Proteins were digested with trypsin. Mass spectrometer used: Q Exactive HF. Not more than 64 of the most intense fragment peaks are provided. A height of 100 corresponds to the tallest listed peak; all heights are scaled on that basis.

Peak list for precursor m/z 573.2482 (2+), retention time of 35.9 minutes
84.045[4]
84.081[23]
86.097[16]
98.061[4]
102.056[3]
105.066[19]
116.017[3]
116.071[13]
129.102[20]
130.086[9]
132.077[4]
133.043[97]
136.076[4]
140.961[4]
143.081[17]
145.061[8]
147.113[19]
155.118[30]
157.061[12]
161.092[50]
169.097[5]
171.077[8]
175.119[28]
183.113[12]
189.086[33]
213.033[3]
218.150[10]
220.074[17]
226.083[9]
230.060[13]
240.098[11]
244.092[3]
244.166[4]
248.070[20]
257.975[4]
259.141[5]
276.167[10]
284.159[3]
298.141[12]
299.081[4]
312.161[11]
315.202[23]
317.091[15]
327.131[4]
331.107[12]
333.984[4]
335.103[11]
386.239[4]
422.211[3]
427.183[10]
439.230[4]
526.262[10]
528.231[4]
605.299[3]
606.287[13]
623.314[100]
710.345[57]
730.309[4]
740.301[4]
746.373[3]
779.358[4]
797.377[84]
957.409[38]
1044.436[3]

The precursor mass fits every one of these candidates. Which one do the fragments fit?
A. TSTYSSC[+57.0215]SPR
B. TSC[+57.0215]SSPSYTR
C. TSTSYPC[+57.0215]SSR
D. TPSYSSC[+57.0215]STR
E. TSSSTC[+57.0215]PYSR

Select B (TSC[+57.0215]SSPSYTR). How many b and y ions does each candidate match? 4 for A, 11 for B, 4 for C, 3 for D and 4 for E.

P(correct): 0.99
Marked peaks: 175.12 [y1] | 276.17 [y2] | 439.23 [y3] | 526.26 [y4] | 623.31 [y5] | 312.16 [y5(2+)] | 710.35 [y6] | 797.38 [y7] | 957.41 [y8] | 1044.44 [y9] | 189.09 [b2] | 259.14 [y2-NH3] | 605.30 [y5-H2O] | 606.29 [y5-NH3] | 171.08 [b2-H2O] | 331.11 [b3-H2O] | 161.09 [a2] | 220.07 [int(SC[+57.0215]-CO)] | 230.06 [int(SC[+57.0215]-H2O)] | 248.07 [int(SC[+57.0215])] | 317.09 [int(SC[+57.0215]S-H2O)] | 335.10 [int(SC[+57.0215]S)] | 133.04 [immonium C(cam)] | 136.08 [immonium Y]